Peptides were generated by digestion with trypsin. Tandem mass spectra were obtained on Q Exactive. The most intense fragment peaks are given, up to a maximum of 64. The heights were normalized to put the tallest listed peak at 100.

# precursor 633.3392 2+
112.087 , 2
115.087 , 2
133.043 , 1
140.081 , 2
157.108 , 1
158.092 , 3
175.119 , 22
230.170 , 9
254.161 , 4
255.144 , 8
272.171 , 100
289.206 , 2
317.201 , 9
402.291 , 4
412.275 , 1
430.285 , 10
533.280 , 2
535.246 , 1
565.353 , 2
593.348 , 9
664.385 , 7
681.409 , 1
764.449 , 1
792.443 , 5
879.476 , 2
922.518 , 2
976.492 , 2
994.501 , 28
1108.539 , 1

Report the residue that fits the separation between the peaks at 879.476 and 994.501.
Observed difference: 115.025. Matching residue: aspartate (D). Residue mass: 115.027.

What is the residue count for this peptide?
9 amino acid residues.

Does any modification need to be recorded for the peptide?
Yes, it carries a TMT 6/10/11-plex tag on the N-terminus.

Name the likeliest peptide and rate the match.
#1 (tmt)-SIYAQSDPR (0.99)

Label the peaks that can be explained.
112.09 -> imm(R-NH3) | 157.11 -> y1-H2O | 158.09 -> y1-NH3 | 175.12 -> y1 | 230.17 -> intact tag | 254.16 -> y2-H2O | 255.14 -> y2-NH3 | 272.17 -> y2 | 289.21 -> a1 | 317.20 -> b1 | 402.29 -> a2 | 412.28 -> b2-H2O | 430.29 -> b2 | 565.35 -> a3 | 593.35 -> b3 | 664.39 -> b4 | 764.45 -> a5 | 792.44 -> b5 | 879.48 -> b6 | 976.49 -> b7-H2O | 994.50 -> b7

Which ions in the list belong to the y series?
y1 and y2.

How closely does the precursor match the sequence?
The deviation from the calculated m/z of 633.3380 is +1.9 ppm.

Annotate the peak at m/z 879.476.
Assignment for m/z 879.476: b6, i.e. the first 6 residues (SIYAQS), charge 1+.

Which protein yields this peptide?
Gamma-glutamyltransferase (NEMVEDRAFT_v1g112072, A7SBB1), residues 523 to 531.